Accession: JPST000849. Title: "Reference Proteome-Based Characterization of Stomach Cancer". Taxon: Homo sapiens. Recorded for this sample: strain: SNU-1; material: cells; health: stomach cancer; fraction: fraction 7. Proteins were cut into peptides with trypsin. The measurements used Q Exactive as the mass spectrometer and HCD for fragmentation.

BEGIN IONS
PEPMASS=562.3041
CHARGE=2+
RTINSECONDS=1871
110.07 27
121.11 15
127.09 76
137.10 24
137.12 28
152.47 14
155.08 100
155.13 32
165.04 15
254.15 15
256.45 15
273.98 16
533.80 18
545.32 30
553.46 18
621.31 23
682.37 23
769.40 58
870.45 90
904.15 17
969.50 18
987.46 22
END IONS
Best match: GPVTSHGFSVK(+8)
Conf.: very high, 99%
Close rivals: none close
PTMs: a heavy SILAC label on K11 | Calculated mass: 1122.5913 Da | Precursor error: +2.1 ppm | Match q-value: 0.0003 | Taxon: Homo sapiens
Explained peaks: 155.13 is y1, 545.32 is y5, 682.37 is y6, 769.40 is y7, 870.45 is y8, 533.80 is y10 2+, 155.08 is b2, 254.15 is b3, 969.50 is b10, 137.12 is y1-H2O, 127.09 is a2, 110.07 is imm H